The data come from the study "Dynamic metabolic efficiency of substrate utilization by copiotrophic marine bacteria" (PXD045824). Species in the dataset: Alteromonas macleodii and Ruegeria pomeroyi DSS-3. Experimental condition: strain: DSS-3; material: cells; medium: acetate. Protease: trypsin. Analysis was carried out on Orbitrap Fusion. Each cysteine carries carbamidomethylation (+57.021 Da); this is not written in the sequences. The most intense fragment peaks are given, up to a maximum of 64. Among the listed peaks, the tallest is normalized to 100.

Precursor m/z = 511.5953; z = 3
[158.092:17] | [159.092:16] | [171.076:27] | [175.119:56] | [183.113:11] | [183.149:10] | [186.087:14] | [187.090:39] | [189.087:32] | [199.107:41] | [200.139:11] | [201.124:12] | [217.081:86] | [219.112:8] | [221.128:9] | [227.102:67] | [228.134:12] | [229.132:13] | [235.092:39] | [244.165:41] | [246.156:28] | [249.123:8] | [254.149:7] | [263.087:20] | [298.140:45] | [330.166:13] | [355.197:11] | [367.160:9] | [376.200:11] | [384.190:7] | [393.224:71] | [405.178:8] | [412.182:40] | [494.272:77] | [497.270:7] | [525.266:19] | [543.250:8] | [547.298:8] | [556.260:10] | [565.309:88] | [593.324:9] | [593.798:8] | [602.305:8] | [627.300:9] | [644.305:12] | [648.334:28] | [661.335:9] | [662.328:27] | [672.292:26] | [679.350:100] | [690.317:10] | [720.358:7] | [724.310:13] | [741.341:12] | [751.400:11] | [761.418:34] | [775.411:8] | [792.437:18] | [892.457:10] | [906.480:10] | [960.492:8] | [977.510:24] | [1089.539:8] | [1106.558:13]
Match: TDLPEANLNATFAR
Chance of being right: 99%
PTMs: none
Molecular formula: C66H105N19O23
Theoretical neutral mass: 1531.7631 Da
Precursor error: +0.7 ppm
Explained intensity: 72%
Protein match: Protein HflC (hflC, Q5LTT2)
Location: 170-183
Organism: Ruegeria pomeroyi
Precursor neutral mass: 1531.764 Da
Peaks accounted for:
[158.092:17] <y1-NH3> | [159.092:16] <?> | [171.076:27] <?> | [175.119:56] <y1> | [183.113:11] <?> | [183.149:10] <?> | [186.087:14] <internal-AN> | [187.090:39] <?> | [189.087:32] <a2> | [199.107:41] <internal-PE-CO> | [200.139:11] <internal-NL-CO> | [201.124:12] <?> | [217.081:86] <b2> | [219.112:8] <internal-FA> | [221.128:9] <internal-TF-CO> | [227.102:67] <internal-PE> | [228.134:12] <internal-NL> | [229.132:13] <y2-NH3> | [235.092:39] <?> | [244.165:41] <?> | [246.156:28] <y2> | [249.123:8] <internal-TF> | [254.149:7] <?> | [263.087:20] <?> | [298.140:45] <internal-PEA> | [330.166:13] <b3> | [355.197:11] <?> | [367.160:9] <?> | [376.200:11] <y3-NH3> | [384.190:7] <?> | [393.224:71] <y3> | [405.178:8] <?> | [412.182:40] <internal-PEAN> | [494.272:77] <y4> | [497.270:7] <?> | [525.266:19] <internal-PEANL> | [543.250:8] <?> | [547.298:8] <y5-H2O> | [556.260:10] <b5> | [565.309:88] <y5> | [593.324:9] <?> | [593.798:8] <y11-NH3²⁺> | [602.305:8] <y11²⁺> | [627.300:9] <b6> | [644.305:12] <?> | [648.334:28] <?> | [661.335:9] <y6-H2O> | [662.328:27] <y6-NH3> | [672.292:26] <?> | [679.350:100] <y6> | [690.317:10] <?> | [720.358:7] <?> | [724.310:13] <b7-NH3> | [741.341:12] <b7> | [751.400:11] <?> | [761.418:34] <?> | [775.411:8] <y7-NH3> | [792.437:18] <y7> | [892.457:10] <?> | [906.480:10] <y8> | [960.492:8] <y9-NH3> | [977.510:24] <y9> | [1089.539:8] <y10-NH3> | [1106.558:13] <y10>